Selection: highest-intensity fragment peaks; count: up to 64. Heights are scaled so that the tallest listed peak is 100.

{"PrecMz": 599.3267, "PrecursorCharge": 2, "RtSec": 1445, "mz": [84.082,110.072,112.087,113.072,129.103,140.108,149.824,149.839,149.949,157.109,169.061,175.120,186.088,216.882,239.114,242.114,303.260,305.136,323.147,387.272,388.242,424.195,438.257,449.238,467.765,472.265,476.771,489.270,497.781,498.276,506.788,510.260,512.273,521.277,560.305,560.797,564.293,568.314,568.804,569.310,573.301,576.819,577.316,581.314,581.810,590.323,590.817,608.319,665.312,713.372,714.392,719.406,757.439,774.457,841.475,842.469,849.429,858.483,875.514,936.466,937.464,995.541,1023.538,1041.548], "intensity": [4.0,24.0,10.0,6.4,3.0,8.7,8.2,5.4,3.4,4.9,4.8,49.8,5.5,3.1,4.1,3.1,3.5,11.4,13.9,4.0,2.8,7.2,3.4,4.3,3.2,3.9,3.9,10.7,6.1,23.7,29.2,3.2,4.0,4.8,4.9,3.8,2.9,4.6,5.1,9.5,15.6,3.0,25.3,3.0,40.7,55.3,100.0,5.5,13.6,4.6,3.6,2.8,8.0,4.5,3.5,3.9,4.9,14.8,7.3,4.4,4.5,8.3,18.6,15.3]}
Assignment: GQHTK(+56.03)TTGRR
How sure: very likely
Elemental formula: C48H84N20O16; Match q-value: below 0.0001; From protein: Small ribosomal subunit protein uS13 (RPS18, P62269); Protein's organism: Homo sapiens; Observed mass: 1196.639 Da; Order not shown by the fragments: G1-Q2, G8-R9
Labelled peaks:
590.817: precursor-NH3++
590.323: precursor-H2O++
175.120: y1
506.788: y8++
110.072: imm(H)
498.276: y8-NH3++
1023.538: b9
858.483: y7-NH3
323.147: b3
305.136: b3-H2O
112.087: imm(R-NH3)
995.541: y8-NH3
757.439: y6-NH3
875.514: y7
424.195: b4
497.781: y8-H2O++
186.088: b2
608.319: b5
849.429: b8-H2O
157.109: y1-H2O
169.061: b2-NH3
774.457: y6
239.114: HT internal
512.273: b9++
472.265: y4-NH3
438.257: y7++
388.242: y3

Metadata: Sampled organism(s): Homo sapiens. Sample details: strain: U2OS; material: cells (histone gel bands from total extract). Digestion of the proteins employed trypsin. Tandem mass spectra were obtained on Q Exactive HF by means of HCD fragmentation.